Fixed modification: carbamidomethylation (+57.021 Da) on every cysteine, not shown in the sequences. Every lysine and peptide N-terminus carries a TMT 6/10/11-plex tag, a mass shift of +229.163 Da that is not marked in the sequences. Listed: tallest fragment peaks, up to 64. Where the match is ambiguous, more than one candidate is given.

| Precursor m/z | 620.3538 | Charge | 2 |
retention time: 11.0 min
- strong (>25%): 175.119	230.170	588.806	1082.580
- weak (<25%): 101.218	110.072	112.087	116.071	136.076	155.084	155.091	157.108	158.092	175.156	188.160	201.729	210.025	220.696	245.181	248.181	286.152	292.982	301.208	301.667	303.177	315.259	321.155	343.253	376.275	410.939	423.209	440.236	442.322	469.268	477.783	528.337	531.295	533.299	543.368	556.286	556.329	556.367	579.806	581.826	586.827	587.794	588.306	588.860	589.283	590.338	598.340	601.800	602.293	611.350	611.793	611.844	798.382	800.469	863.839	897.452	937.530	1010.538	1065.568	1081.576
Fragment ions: 175.119 [y1 +R] | 303.177 [y2 +Q] | 440.236 [y3 +H] | 798.382 [y6 +TQE] | 897.452 [y7 +V] | 343.253 [b1 +L] | 442.322 [b2 +V] | 543.368 [b3 +T] | 800.469 [b5 +QE] | 937.530 [b6 +H] | 469.268 [b6^2] | 533.299 [b7^2 +Q] | 157.108 [y1-H2O] | 158.092 [y1-NH3] | 286.152 [y2-NH3] | 423.209 [y3-NH3] | 315.259 [a1] | 611.350 [prec-H2O^2] | 611.844 [prec-NH3^2] | 110.072 [imm(H)] | 112.087 [imm(R-NH3)] | 230.170 [tag ion]
Likeliest peptide: LVTQEHQR
Confidence: 0.99
PTMs: only the fixed ones
Chemical formula: C50[13C]4H91N16[15N]O16
Share of listed intensity explained: 44%
Cleavages seen: 6 of 7
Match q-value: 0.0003
Measured neutral mass: 1238.693 Da

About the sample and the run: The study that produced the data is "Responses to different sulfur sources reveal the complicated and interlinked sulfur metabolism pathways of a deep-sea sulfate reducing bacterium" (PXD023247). Organism: Oceanidesulfovibrio marinus. Recorded for this sample: run type: fraction series; strain: CS1; material: cells. Proteolysis: trypsin. Run on Q Exactive Plus, fragmented with HCD.